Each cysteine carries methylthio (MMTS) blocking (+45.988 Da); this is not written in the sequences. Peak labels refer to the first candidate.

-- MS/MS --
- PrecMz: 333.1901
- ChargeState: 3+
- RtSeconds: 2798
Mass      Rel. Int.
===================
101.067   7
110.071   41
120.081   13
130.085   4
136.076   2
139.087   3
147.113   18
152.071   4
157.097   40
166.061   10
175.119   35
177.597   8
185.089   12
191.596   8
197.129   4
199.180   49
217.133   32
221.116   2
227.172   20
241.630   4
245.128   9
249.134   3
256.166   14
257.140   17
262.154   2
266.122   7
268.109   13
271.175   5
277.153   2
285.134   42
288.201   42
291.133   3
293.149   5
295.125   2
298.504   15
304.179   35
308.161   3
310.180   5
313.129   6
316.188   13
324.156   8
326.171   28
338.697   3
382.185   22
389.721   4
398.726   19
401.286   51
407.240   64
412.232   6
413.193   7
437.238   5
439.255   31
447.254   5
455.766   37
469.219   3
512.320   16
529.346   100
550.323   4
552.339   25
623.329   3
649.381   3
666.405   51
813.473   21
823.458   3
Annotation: 175.119 [y1] | 288.201 [y2] | 401.286 [y3] | 529.346 [y4] | 666.405 [y5] | 813.473 [y6] | 407.240 [y6^2+] | 455.766 [y7^2+] | 304.179 [y7^3+] | 185.089 [b2] | 469.219 [b4] | 271.175 [y2-NH3] | 512.320 [y4-NH3] | 649.381 [y5-NH3] | 398.726 [y6-NH3^2+] | 447.254 [y7-NH3^2+] | 157.097 [a2] | 217.133 [internal PF-CO] | 245.128 [internal PF] | 257.140 [internal FH-CO] | 285.134 [internal FH] | 382.185 [internal PFH] | 413.193 [internal FHQ] | 623.329 [internal PFHQL] | 110.071 [Imm-H] | 120.081 [Imm-F]
Possible sequences: {"SPFHQLIR": 0.99}
PTMs: none; Elemental formula: C46H72N14O11; Calculated mass: 996.5505 Da; Error: -2.0 ppm; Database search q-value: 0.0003; Precursor neutral mass: 996.548 Da

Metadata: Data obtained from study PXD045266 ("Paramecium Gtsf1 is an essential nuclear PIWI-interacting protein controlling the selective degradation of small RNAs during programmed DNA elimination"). This sample is of Paramecium triaurelia origin. The sample: strain: 51; material: whole cells; time: about 1.5 h before onset of autogamy; extract: anti-FLAG immunoprecipitation. The sample was digested using trypsin. The experiment used LTQ Orbitrap Elite as its mass spectrometer.